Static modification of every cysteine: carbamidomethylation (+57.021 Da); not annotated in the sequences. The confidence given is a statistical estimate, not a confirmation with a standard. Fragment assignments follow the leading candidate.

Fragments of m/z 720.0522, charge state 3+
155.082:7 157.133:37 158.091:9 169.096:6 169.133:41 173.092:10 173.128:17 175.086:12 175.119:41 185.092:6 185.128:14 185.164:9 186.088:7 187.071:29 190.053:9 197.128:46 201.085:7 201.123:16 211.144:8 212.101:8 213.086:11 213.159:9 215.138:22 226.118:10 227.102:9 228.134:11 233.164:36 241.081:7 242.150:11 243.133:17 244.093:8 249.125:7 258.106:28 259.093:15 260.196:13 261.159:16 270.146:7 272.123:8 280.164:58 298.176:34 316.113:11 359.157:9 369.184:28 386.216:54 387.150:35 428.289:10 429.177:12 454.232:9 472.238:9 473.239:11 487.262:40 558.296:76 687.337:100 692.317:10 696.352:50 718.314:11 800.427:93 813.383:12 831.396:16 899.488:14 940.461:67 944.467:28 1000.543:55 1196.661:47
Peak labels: 175.119 y1; 386.216 y3; 487.262 y4; 558.296 y5; 687.337 y6; 800.427 y7; 899.488 y8; 1000.543 y9; 1196.661 y11; 261.159 b2; 158.091 y1-NH3; 369.184 y3-NH3; 473.239 b4-H2O; 831.396 b8-H2O; 944.467 b9-H2O; 233.164 a2; 155.082 int AT-H2O; 169.133 int PV-CO; 173.092 int AT; 173.128 int SI-CO; 185.164 int VI-CO; 197.128 int PV; 201.085 int EA; 201.123 int SI; 211.144 int IP; 212.101 int PN; 213.159 int VI; 215.138 int IE-CO; 243.133 int IE; 249.125 int FT; 270.146 int ATP; 272.123 int DGV; 280.164 int SIP-H2O; 298.176 int SIP; 359.157 int DGVS
Peptide call: IFTEDGVSIPVTVIEATPNR
Probability correct: 99%
Bonds covered: 10 of 19
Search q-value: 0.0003
Neutral mass: 2157.135 Da

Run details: Peptides were generated by digestion with trypsin. MS used: Q Exactive.